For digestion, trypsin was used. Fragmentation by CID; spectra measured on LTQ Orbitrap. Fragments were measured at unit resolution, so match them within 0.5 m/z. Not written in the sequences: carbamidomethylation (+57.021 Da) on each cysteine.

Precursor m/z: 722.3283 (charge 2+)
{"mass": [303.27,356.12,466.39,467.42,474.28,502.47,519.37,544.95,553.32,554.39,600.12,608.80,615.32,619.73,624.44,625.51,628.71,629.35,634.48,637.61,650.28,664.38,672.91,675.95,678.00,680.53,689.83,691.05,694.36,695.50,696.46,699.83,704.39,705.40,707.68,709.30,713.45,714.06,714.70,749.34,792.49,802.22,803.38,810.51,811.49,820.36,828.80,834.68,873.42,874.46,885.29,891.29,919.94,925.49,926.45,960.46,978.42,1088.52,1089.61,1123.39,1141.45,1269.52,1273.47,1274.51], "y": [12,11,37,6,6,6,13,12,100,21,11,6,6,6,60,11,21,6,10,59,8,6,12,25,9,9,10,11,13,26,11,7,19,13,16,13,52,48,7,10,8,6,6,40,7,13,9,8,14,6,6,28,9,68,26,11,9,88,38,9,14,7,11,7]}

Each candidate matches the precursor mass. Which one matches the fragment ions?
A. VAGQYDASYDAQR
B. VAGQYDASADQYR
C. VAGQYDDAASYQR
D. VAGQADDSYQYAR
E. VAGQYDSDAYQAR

Option C: VAGQYDDAASYQR. Tally of matched b and y ions: 16 for A, 16 for B, 22 for C, 8 for D and 12 for E.

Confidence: firm
Peak annotations: y2 +QR = 303.27; y3 +Y = 466.39; y4 +S = 553.32; y5 +A = 624.44; y6 +A = 695.50; y7 +D = 810.51; y8 +D = 925.49; y9 +Y = 1088.52; y9 2+ = 544.95; y10 2+ +Q = 608.80; y11 +G = 1273.47; y11 2+ = 637.61; y12 2+ +A = 672.91; b4 = 356.12; b5 +Y = 519.37; b6 +D = 634.48; b7 +D = 749.34; b8 +A = 820.36; b9 +A = 891.29; b10 +S = 978.42; b11 +Y = 1141.45; b12 +Q = 1269.52; b5-NH3 = 502.47; b8-H2O = 802.22; b9-H2O = 873.42; b10-H2O = 960.46; y7-H2O or a8 = 792.49; prec-H2O 2+ = 713.45; y3 13C = 467.42; y4 13C = 554.39; y5 13C = 625.51; y6 13C = 696.46; y7 13C = 811.49; y8 13C = 926.45; y9 13C = 1089.61; y11 13C = 1274.51